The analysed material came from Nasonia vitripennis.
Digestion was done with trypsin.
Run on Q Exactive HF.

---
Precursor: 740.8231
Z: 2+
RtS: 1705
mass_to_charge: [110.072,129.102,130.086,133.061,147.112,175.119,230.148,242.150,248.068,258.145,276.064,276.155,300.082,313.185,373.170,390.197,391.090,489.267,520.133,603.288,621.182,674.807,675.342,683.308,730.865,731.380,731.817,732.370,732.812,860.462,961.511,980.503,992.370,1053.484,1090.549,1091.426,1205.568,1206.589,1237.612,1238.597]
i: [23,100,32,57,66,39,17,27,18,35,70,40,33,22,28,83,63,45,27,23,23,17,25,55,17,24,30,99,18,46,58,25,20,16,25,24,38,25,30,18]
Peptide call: DC(+57.02)DETKGWVNEK
Certainty: 0.99
Mods: carbamidomethylation on C2
Formula: C61H93N17O24S
Theoretical neutral mass: 1479.6300 Da
Mass error: +1.1 ppm
Intensity explained: 74%
Backbone bonds with an ion: 11 of 11
Neutral mass: 1479.632 Da
Marked peaks: 129.10: y1-H2O, 732.37: y6, 390.20: y3, 276.06: b2, 147.11: y1, 391.09: b3, 961.51: y8, 683.31: y11^2+, 860.46: y7, 489.27: y4, 276.16: y2, 1205.57: y10, 258.15: y2-H2O, 130.09: y1-NH3, 731.82: precursor-H2O^2+, 373.17: y3-NH3, 520.13: b4, 1090.55: y9, 675.34: y5, 1091.43: b9, 621.18: b5, 603.29: y10^2+, 992.37: b8, 248.07: a2, 230.15: internal TK